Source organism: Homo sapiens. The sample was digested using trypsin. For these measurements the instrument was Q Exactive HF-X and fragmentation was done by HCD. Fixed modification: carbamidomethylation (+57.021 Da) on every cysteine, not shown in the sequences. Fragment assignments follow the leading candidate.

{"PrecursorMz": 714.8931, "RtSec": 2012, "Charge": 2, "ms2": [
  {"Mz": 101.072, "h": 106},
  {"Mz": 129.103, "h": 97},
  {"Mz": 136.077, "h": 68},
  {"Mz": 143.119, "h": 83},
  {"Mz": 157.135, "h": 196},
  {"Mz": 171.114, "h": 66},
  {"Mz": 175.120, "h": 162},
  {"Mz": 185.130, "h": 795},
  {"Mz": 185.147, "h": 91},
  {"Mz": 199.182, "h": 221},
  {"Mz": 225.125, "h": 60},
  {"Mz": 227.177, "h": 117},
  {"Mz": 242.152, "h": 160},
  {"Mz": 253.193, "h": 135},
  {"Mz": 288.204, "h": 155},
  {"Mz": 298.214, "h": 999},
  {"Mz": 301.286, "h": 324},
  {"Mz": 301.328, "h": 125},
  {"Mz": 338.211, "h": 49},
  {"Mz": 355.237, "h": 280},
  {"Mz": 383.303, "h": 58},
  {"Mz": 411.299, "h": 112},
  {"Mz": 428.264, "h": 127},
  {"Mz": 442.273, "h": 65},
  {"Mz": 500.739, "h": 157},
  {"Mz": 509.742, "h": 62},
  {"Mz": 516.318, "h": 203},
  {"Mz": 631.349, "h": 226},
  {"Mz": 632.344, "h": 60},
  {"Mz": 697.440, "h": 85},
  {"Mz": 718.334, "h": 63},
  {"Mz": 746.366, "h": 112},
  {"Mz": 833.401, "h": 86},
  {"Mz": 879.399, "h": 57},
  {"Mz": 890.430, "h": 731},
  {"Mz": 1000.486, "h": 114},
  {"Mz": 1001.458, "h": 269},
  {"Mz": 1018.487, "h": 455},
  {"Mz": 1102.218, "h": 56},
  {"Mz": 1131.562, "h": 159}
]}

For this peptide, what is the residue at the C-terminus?
Arginine, i.e. R.

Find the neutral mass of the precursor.
The m/z less the proton mass (1.00728), all multiplied by 2, is 1427.772 Da.

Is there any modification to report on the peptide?
Yes. On the peptide: deamidation on N8.

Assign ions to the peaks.
b3 298.214, b2 185.130, y8 890.430, y9 1018.487, int(LIQ) 355.237, y9-NH3 1001.458, y5 631.349, int(LL-CO) 199.182, y4 516.318, a2 157.135, y1 175.120, int(IQ) 242.152, y10 1131.562, y9-H2O++ 500.739, y2 288.204, int(LL) 227.177, y9-H2O 1000.486, y6 746.366, b4 411.299, Q immonium 101.072, y7 833.401, y9++ 509.742, a4 383.303

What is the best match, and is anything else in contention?
ALLIQGSN(deam)DVEIR
Conf.: 99%
Lower-ranked matches: none in contention

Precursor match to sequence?
Computed m/z 714.8883, giving +6.7 ppm error.